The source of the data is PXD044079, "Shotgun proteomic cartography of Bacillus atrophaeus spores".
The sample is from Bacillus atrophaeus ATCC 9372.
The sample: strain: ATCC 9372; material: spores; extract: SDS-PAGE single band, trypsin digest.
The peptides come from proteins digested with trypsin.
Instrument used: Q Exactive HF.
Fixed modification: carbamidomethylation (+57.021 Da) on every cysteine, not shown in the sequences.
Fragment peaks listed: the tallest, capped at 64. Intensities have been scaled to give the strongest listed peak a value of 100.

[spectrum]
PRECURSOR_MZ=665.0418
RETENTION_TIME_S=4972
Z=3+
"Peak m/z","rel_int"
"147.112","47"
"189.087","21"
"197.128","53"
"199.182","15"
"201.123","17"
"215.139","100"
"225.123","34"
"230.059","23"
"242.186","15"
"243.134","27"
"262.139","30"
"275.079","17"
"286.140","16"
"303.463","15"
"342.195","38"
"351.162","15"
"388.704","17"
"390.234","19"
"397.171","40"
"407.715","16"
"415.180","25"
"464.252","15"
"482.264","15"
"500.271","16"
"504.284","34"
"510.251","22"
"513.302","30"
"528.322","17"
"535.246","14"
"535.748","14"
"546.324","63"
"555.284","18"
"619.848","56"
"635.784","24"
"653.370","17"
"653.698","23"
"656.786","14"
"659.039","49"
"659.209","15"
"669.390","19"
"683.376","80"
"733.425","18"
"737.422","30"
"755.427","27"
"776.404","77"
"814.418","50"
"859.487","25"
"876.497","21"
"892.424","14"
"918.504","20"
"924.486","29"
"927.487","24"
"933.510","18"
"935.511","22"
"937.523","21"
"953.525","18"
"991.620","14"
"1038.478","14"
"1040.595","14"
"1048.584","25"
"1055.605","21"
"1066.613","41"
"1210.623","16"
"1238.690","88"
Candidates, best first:
#1 ELGDIKVPTLIMHGVKDK: 0.99
Elemental formula: C89H153N23O26S | Monoisotopic mass: 1992.1078 Da | Precursor error: -2.1 ppm | Cleavages seen: 13 of 17 | Protein: Hydrolase (BATR1942_03085, A0ABN3Z6U3) | Residues: 204-221 | Precursor neutral mass: 1992.104 Da
Assigned peaks:
215.139  a2
1238.690  y11
683.376  y6
546.324  y5
619.848  y11(2+)
197.128  int VP
814.418  y7
659.039  prec-18(3+)
147.112  y1
1066.613  b10
397.171  b4-18
342.195  y6(2+)
225.123  b2-18
262.139  y2
737.422  b7-18
243.134  b2
755.427  b7
415.180  b4
935.511  b9-18
510.251  b5-18
390.234  y3
669.390  y12(2+)
953.525  b9
733.425  y13(2+)
407.715  y7(2+)
286.140  int LGD
242.186  int IK
464.252  y8(2+)
1040.595  y9